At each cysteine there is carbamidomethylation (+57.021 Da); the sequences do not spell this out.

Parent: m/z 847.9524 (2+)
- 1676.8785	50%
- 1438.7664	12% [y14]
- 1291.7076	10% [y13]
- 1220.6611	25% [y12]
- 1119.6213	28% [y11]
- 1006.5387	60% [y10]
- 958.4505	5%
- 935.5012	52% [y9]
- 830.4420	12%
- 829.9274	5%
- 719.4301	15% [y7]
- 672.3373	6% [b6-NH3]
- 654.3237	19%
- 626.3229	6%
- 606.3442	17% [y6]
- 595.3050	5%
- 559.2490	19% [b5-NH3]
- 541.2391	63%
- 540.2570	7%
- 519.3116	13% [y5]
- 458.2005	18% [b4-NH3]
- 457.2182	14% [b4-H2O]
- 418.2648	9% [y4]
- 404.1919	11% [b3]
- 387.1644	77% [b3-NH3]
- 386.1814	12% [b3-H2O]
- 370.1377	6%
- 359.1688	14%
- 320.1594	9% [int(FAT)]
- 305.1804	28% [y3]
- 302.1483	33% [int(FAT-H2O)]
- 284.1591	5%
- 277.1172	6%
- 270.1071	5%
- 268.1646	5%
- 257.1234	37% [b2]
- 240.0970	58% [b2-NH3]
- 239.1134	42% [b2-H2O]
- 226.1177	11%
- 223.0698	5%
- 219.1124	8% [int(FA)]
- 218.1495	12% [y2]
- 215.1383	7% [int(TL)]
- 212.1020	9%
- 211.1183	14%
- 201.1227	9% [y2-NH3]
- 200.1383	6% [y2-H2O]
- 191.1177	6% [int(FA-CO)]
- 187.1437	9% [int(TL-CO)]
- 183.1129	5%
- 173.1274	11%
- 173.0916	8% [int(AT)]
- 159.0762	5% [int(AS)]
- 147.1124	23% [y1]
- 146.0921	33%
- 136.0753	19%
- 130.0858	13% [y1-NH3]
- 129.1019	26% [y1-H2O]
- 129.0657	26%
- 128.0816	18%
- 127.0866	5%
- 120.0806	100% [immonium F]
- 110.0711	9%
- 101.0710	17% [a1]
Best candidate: QQFATLASELSTLSAK, probability 99%
Mods: none
Formula: C74H123N19O26
Monoisotopic mass: 1693.8887 Da
Error: +0.9 ppm
Bond coverage: 13 of 15
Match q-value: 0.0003
Observed mass: 1693.890 Da
Order not fixed by the main ion series: S8-E9

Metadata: Protein digestion was performed with trypsin. The peptides were measured on Q Exactive. Fragment peaks have been charge-reduced to 1+ wherever their charge could be determined.